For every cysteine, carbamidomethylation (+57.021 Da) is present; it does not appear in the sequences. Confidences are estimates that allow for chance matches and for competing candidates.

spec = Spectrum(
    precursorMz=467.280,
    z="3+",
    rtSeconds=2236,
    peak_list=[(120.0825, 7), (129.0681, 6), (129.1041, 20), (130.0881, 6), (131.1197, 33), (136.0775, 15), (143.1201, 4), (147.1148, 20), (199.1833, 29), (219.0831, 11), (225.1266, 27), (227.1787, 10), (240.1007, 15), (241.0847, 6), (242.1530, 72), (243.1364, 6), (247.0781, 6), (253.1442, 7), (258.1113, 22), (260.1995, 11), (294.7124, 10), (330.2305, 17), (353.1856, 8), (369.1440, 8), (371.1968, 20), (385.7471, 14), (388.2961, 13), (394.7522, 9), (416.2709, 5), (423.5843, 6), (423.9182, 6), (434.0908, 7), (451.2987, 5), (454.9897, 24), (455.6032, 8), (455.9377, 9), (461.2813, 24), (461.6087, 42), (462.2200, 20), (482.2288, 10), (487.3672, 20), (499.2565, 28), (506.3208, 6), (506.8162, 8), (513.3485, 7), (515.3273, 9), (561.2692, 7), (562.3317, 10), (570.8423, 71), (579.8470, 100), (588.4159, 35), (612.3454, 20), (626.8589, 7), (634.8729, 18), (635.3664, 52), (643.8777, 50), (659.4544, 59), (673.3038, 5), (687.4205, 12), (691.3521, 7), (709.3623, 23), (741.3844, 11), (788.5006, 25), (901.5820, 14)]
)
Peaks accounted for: [(579.8470, "y(10)²⁺"), (242.1530, "b(2)"), (570.8423, "y(10)-H2O²⁺"), (659.4544, "y(6)"), (635.3664, "y(11)-NH3²⁺"), (643.8777, "y(11)²⁺"), (461.6087, "prec-NH3³⁺"), (588.4159, "y(5)"), (499.2565, "b(4)"), (225.1266, "b(2)-NH3"), (788.5006, "y(7)"), (461.2813, "prec-H2O³⁺"), (258.1113, "int. QE"), (371.1968, "b(3)"), (612.3454, "b(5)"), (487.3672, "y(4)"), (634.8729, "b(11)²⁺"), (330.2305, "y(6)²⁺"), (240.1007, "int. QE-H2O"), (385.7471, "y(7)-H2O²⁺"), (901.5820, "y(8)"), (388.2961, "y(3)"), (741.3844, "b(6)"), (260.1995, "y(2)"), (482.2288, "b(4)-NH3"), (294.7124, "y(5)²⁺"), (515.3273, "y(9)²⁺"), (394.7522, "y(7)²⁺"), (506.8162, "y(9)-NH3²⁺"), (353.1856, "b(3)-H2O"), (243.1364, "int. LE"), (506.3208, "y(9)-H2O²⁺"), (451.2987, "y(8)²⁺")]
Match: LQEQLEATVKKL
Confidence: 99%
PTMs: none; Elemental formula: C62H110N16O20; Share of listed intensity explained: 71%; Protein match: Spindle assembly abnormal protein 6 homolog (SASS6, Q6UVJ0); Residues: 446-457; Neutral mass: 1398.818 Da; Order not fixed by the main ion series: none

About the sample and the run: The analysed material came from Homo sapiens. Fragmentation used: HCD.